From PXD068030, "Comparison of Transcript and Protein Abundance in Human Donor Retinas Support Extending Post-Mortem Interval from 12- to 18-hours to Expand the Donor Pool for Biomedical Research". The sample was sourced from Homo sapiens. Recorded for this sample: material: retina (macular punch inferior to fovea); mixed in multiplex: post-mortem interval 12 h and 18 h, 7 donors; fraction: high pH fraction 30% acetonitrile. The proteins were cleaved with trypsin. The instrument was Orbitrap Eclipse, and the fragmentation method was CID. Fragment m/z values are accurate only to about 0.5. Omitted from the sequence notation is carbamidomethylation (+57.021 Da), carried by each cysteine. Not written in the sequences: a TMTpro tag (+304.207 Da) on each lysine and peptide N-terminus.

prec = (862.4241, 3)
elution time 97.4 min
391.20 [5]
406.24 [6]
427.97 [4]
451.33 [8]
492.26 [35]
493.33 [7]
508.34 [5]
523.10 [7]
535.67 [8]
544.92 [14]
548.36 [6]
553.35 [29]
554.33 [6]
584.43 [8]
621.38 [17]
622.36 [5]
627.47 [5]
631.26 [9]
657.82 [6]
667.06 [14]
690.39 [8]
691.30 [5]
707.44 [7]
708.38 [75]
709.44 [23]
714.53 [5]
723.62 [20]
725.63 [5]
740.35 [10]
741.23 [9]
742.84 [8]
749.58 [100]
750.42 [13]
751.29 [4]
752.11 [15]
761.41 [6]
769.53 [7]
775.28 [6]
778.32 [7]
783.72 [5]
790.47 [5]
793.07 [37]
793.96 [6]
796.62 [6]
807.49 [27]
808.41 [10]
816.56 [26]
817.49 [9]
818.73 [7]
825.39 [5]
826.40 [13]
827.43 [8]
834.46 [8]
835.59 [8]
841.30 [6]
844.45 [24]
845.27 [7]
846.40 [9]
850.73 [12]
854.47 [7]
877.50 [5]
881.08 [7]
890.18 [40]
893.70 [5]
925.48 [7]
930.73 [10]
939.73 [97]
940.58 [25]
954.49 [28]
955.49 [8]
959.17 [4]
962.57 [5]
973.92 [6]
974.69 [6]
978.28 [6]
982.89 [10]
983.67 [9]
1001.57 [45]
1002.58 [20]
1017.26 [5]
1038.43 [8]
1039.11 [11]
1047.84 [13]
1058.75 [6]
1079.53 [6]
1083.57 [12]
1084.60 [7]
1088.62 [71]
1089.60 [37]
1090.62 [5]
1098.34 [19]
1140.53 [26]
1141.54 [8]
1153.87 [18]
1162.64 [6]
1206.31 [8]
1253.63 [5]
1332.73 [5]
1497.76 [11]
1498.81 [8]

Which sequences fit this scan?
TFPGFFSPM(+15.99)LGEFVSETESR, probability 99%

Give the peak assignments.
m/z 749.58: y13++
m/z 939.73: b14++
m/z 708.38: y6
m/z 1088.62: b7
m/z 1001.57: b6
m/z 890.18: b13++
m/z 793.07: y14++
m/z 1089.60: b7 13C
m/z 492.26: y4
m/z 553.35: b2
m/z 954.49: y8
m/z 807.49: y7
m/z 816.56: b12++
m/z 1140.53: y10
m/z 709.44: y6 13C
m/z 723.62: b10++
m/z 1002.58: b6 13C
m/z 1098.34: b17++
m/z 621.38: y5
m/z 752.11: b11++
m/z 667.06: b9++
m/z 1047.84: b16++
m/z 1083.57: y9
m/z 1497.76: y13
m/z 808.41: y7 13C
m/z 982.89: b15++
m/z 740.35: y13-H2O++
m/z 1206.31: b19++
m/z 955.49: y8 13C
m/z 690.39: y6-H2O
m/z 1141.54: y10 13C
m/z 1498.81: y13 13C
m/z 493.33: y4 13C
m/z 854.47: b5
m/z 707.44: b4
m/z 1084.60: y9 13C
m/z 554.33: b2 13C
m/z 1162.64: b18++
m/z 406.24: b1
m/z 1253.63: y11
m/z 391.20: y3
m/z 1332.73: b9
m/z 627.47: y11++

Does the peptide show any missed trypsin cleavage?
Count: 0.

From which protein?
Fibrinogen alpha chain (FGA, P02671), residues 528 to 547.

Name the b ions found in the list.
b1, b2, b4, b5, b6, b7, b9, b10, b11, b12, b13, b14, b15, b16, b17, b18 and b19.

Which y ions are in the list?
y3, y4, y5, y6, y7, y8, y9, y10, y11, y13 and y14.